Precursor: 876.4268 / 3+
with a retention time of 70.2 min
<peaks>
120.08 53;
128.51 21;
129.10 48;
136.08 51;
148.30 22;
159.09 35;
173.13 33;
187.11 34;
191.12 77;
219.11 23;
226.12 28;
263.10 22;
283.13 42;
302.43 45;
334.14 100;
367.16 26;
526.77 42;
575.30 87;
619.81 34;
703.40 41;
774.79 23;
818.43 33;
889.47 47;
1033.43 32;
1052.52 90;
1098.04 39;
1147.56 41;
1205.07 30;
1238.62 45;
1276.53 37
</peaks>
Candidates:
  AFDVNDEKNWGLSVYADKPETTK (prob. 90%)
Error: +1.3 ppm
Bond coverage: 9 of 22
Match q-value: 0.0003
Observed mass: 2626.259 Da
Specificity: one end was not made by the enzyme
Residues the ladder does not order: A1-F2, N5-L12, S13-V14, P19-K23
Fragment matches: imm F (120.08), y(1)-H2O (129.10), imm Y (136.08), imm W (159.09), int(SV) (187.11), a(2) (191.12), b(2) (219.11), int(FD) (263.10), b(3) (334.14), y(9) 2+ (526.77), y(5) (575.30), y(11) 2+ (619.81), y(6) (703.40), y(7) (818.43), y(8) (889.47), y(9) (1052.52), y(19) 2+ (1098.04), y(20) 2+ (1147.56), y(21) 2+ (1205.07), y(11) (1238.62)

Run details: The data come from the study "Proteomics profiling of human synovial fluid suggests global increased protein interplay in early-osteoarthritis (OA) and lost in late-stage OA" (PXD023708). The sample derives from Homo sapiens. Sample details: material: synovial fluid; clinical group: knee osteoarthritis. The protease here was trypsin. Note that the data were acquired on Q Exactive HF-X with HCD fragmentation.